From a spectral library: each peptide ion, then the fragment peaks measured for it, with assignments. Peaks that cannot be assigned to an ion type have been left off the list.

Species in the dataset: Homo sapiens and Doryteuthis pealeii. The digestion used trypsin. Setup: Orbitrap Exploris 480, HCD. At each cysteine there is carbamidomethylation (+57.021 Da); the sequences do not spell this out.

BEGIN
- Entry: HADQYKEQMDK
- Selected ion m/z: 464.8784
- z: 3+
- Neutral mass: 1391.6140
941.4389 [18] (y(7))
778.3781 [29] (y(6))
650.2820 [57] (y(5))
632.2719 [46] (y(5)-H2O)
615.2512 [72] (b(5))
598.2240 [12] (b(5)-NH3)
587.2581 [27] (a(5))
526.7429 [16] (y(8)-NH3++)
521.2369 [18] (y(4))
504.2128 [26] (y(4)-NH3)
492.2140 [12] (b(8)-NH3++)
452.1870 [81] (b(4))
436.7005 [12] (b(7)++)
427.6939 [17] (b(7)-H2O++)
393.1790 [36] (y(3))
389.6935 [15] (y(6)++)
324.1298 [44] (b(3))
306.1190 [47] (b(3)-H2O)
262.1396 [38] (y(2))
245.1136 [11] (y(2)-NH3)
244.1289 [11] (y(2)-H2O)
209.1028 [100] (b(2))
181.1080 [37] (a(2))
147.1125 [90] (y(1))
END
P(correct): 0.99